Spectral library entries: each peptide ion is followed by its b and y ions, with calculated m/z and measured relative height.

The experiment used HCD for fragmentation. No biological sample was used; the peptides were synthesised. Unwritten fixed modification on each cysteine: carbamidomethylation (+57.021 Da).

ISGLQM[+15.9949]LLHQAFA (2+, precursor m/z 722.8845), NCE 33
201.1234 , 67 [b(2)]
237.1234 , 100 [y(2)]
258.1448 , 83 [b(3)]
371.2289 , 28 [b(4)]
505.2786 , 17 [b(9)^2]
569.3079 , 64 [b(10)^2]
573.2780 , 93 [y(5)]
604.8264 , 33 [b(11)^2]
686.3621 , 31 [y(6)]
759.4069 , 29 [b(7)]
799.4461 , 21 [y(7)]
946.4815 , 47 [y(8)]
1009.5499 , 24 [b(9)]
1074.5400 , 32 [y(9)]
1137.6085 , 17 [b(10)]
1208.6456 , 22 [b(11)]
1244.6456 , 19 [y(11)]
1331.6776 , 34 [y(12)]

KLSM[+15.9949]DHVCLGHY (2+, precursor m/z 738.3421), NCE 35
182.0812 , 17 [y(1)]
242.1863 , 12 [b(2)]
319.1401 , 100 [y(2)]
329.2183 , 5 [b(3)]
376.1616 , 40 [y(3)]
414.2076 , 3 [b(7)^2]
443.2054 , 5 [y(7)^2]
489.2456 , 13 [y(4)]
494.2230 , 10 [b(8)^2]
500.7189 , 5 [y(8)^2]
550.7650 , 3 [b(9)^2]
574.2366 , 3 [y(9)^2]
579.2758 , 5 [b(10)^2]
591.2807 , 12 [b(5)]
617.7526 , 20 [y(10)^2]
647.8052 , 13 [b(11)^2]
649.2762 , 35 [y(5)]
674.2947 , 8 [y(11)^2]
728.3396 , 8 [b(6)]
748.3447 , 17 [y(6)]
827.4080 , 8 [b(7)]
885.4036 , 20 [y(7)]
987.4387 , 7 [b(8)]
1000.4305 , 8 [y(8)]
1100.5227 , 7 [b(9)]
1157.5442 , 18 [b(10)]
1234.4979 , 3 [y(10)]

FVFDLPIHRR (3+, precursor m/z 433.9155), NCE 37
175.1190 , 31 [y(1)]
234.6431 , 3 [y(3)^2]
247.1441 , 9 [b(2)]
291.1852 , 2 [y(4)^2]
339.7115 , 42 [y(5)^2]
396.2536 , 100 [y(6)^2]
453.7670 , 11 [y(7)^2]
468.2790 , 7 [y(3)]
527.3013 , 30 [y(8)^2]
576.8354 , 8 [y(9)^2]
581.3630 , 5 [y(4)]
678.4158 , 13 [y(5)]
906.5268 , 2 [y(7)]

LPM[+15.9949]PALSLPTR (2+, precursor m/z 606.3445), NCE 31
175.1190 , 2 [y(1)]
211.1441 , 6 [b(2)]
358.1795 , 7 [b(3)]
373.2194 , 6 [y(3)]
427.7584 , 11 [y(8)^2]
486.3035 , 4 [y(4)]
501.2761 , 11 [y(9)^2]
526.2694 , 3 [b(5)]
549.8024 , 41 [y(10)^2]
573.3355 , 13 [y(5)]
686.4196 , 9 [y(6)]
757.4567 , 7 [y(7)]
854.5094 , 100 [y(8)]
1001.5448 , 11 [y(9)]
1098.5975 , 1 [y(10)]

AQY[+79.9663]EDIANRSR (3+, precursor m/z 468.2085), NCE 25
200.1030 , 12 [b(2)]
302.1697 , 3 [y(5)^2]
358.7117 , 22 [y(6)^2]
416.2252 , 6 [y(7)^2]
443.1326 , 3 [b(3)]
480.7465 , 10 [y(8)^2]
602.2614 , 100 [y(9)^2]
666.2906 , 7 [y(10)^2]
687.2021 , 3 [b(5)]

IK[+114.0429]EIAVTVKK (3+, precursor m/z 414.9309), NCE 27
147.1128 , 7 [y(1)]
238.1656 , 19 [y(4)^2]
243.1396 , 3 [b(3)^2]
275.2078 , 26 [y(2)]
287.6998 , 21 [y(5)^2]
299.6816 , 1 [b(4)^2]
323.2183 , 8 [y(6)^2]
335.2001 , 5 [b(5)^2]
356.2292 , 6 [b(2)]
374.2762 , 20 [y(3)]
379.7604 , 2 [y(7)^2]
444.2816 , 4 [y(8)^2]
475.3239 , 100 [y(4)]
485.2718 , 21 [b(3)]
565.3506 , 14 [y(9)^2]
574.3923 , 37 [y(5)]
598.3559 , 26 [b(4)]
645.4294 , 18 [y(6)]
669.3930 , 50 [b(5)]
758.5134 , 2 [y(7)]
768.4614 , 6 [b(6)]
887.5560 , 2 [y(8)]

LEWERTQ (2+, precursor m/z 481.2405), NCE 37
147.0764 , 6 [y(1)]
243.1339 , 11 [b(2)]
248.1241 , 5 [y(2)]
404.2252 , 16 [y(3)]
533.2678 , 35 [y(4)]
719.3471 , 100 [y(5)]
848.3897 , 32 [y(6)]

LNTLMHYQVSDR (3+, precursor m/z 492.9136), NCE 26
175.1190 , 8 [y(1)]
228.1343 , 24 [b(2)]
329.1819 , 8 [b(3)]
377.1779 , 12 [y(3)]
452.7172 , 32 [y(7)^2]
476.2463 , 13 [y(4)]
518.2375 , 41 [y(8)^2]
574.7795 , 31 [y(9)^2]
604.3049 , 14 [y(5)]
625.3033 , 100 [y(10)^2]
682.3248 , 80 [y(11)^2]
767.3682 , 25 [y(6)]
904.4272 , 15 [y(7)]
1035.4677 , 10 [y(8)]
1148.5518 , 1 [y(9)]

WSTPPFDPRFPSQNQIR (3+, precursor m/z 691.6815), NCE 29
175.1190 , 2 [y(1)]
274.1186 , 2 [b(2)]
621.8387 , 100 [y(10)^2]
679.3522 , 1 [y(11)^2]
752.8864 , 2 [y(12)^2]
801.4128 , 17 [y(13)^2]
842.4479 , 2 [y(7)]
849.9391 , 20 [y(14)^2]
900.4630 , 6 [y(15)^2]
943.9790 , 5 [y(16)^2]
989.5163 , 1 [y(8)]

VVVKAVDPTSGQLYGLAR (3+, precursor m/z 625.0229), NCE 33
175.1190 , 13 [y(1)]
199.1441 , 27 [b(2)]
246.1561 , 8 [y(2)]
298.2125 , 5 [b(3)]
356.2236 , 2 [b(7)^2]
359.2401 , 4 [y(3)]
404.7500 , 4 [b(8)^2]
416.2616 , 53 [y(4)]
426.3075 , 1 [b(4)]
455.2738 , 3 [b(9)^2]
497.3446 , 10 [b(5)]
579.3250 , 100 [y(5)]
581.8144 , 3 [y(11)^2]
596.4130 , 15 [b(6)]
647.8719 , 2 [b(13)^2]
692.4090 , 54 [y(6)]
711.4399 , 49 [b(7)]
820.4676 , 16 [y(7)]
837.9623 , 2 [y(16)^2]
877.4890 , 30 [y(8)]
887.4965 , 2 [y(17)^2]
909.5404 , 9 [b(9)]
964.5211 , 40 [y(9)]
996.5724 , 3 [b(10)]
1053.5939 , 3 [b(11)]
1065.5687 , 4 [y(10)]
1162.6215 , 5 [y(11)]
1181.6525 , 6 [b(12)]
1277.6484 , 1 [y(12)]